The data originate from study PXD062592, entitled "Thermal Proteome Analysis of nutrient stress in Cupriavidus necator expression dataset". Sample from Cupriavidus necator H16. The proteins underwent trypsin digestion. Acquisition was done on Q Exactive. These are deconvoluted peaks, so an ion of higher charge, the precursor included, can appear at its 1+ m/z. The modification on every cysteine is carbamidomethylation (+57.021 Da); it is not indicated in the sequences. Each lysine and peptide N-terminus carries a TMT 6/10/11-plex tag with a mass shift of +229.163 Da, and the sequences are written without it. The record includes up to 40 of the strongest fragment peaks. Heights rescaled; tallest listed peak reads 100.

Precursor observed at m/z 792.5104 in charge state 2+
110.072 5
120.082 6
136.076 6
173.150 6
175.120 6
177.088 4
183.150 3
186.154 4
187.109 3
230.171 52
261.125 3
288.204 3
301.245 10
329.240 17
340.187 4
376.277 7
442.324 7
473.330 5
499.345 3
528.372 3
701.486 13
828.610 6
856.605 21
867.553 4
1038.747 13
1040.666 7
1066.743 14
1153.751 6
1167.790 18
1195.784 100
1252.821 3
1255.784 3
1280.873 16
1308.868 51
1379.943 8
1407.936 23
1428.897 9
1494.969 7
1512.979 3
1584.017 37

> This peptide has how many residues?
11 residues.

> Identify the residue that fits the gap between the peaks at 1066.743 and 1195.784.
The peaks are 129.041 apart, matching glutamate (E) with residue mass 129.043.

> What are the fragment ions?
177.088 y2 | 187.109 internal VS | 230.171 intact tag | 301.245 a1 | 329.240 b1 | 340.187 internal PIE | 442.324 b2 | 499.345 b3 | 528.372 internal LGK | 828.610 a4 | 856.605 b4 | 1038.747 a6 | 1066.743 b6 | 1167.790 a7 | 1195.784 b7 | 1255.784 y10 | 1280.873 a8 | 1308.868 b8 | 1379.943 a9 | 1407.936 b9 | 1494.969 b10 | 1584.017 parent

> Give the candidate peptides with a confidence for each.
VLGKPIEIVSA
Match probability: 0.99
Close rivals: nothing close

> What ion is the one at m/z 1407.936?
Ion b9 is the peak at m/z 1407.936: the first 9 residues (VLGKPIEIV), charge 1+.